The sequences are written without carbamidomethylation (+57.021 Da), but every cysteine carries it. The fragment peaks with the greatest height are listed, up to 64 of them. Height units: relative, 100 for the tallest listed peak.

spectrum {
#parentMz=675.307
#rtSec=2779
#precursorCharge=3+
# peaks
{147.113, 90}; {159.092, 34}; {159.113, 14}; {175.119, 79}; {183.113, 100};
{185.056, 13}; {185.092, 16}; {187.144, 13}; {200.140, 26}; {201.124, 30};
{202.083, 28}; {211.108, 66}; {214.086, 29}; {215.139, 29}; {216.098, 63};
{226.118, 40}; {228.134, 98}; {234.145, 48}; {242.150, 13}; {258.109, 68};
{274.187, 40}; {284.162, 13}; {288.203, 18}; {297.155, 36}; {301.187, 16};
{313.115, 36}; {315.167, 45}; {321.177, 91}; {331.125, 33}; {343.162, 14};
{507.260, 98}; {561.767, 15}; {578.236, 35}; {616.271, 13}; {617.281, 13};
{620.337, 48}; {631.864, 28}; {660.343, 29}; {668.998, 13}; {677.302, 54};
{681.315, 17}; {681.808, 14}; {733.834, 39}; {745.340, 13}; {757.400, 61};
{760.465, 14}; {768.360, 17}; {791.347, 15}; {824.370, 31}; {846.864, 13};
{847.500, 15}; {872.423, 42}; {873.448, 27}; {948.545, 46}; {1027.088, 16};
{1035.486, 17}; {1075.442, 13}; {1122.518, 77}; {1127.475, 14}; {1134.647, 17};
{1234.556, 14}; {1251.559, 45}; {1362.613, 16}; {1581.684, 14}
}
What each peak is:
| m/z | ion |
|---|---|
| 147.11 | y1 |
| 159.09 | imm W |
| 200.14 | a2 |
| 202.08 | internal NS |
| 211.11 | b2-NH3 |
| 216.10 | internal SQ |
| 228.13 | b2 |
| 234.15 | y2 |
| 258.11 | internal QE |
| 297.16 | b3-H2O |
| 313.12 | internal SQD-H2O |
| 315.17 | b3 |
| 321.18 | y3 |
| 331.13 | internal SQD |
| 507.26 | y4 |
| 561.77 | y9^2 |
| 617.28 | y10-H2O^2 |
| 620.34 | y5 |
| 681.32 | y11-H2O^2 |
| 681.81 | y11-NH3^2 |
| 733.83 | y12^2 |
| 757.40 | y6 |
| 791.35 | y13^2 |
| 846.86 | y14-NH3^2 |
| 872.42 | y7 |
| 1035.49 | y8 |
| 1122.52 | y9 |
| 1234.56 | y10-NH3 |
| 1251.56 | y10 |
| 1362.61 | y11-NH3 |
| 1581.68 | y13 |
Proposed peptide: LNSQDSQESYDHLWSSK 99%
Modified residues: none; Share of listed intensity explained: 60%; Bond coverage: 14 of 16; Protein: SH2 domain-containing protein (DPMN_110729, A0A9D4QNB0); Protein positions: 210-226; Species: Dreissena polymorpha; Precursor neutral mass: 2022.899 Da; Stretches of unproven order: L1-N2, S6-Q7

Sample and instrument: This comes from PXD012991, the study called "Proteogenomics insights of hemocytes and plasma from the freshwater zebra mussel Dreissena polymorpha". Derived from Dreissena polymorpha. The digesting enzyme was trypsin. The instrument in this experiment was Q Exactive.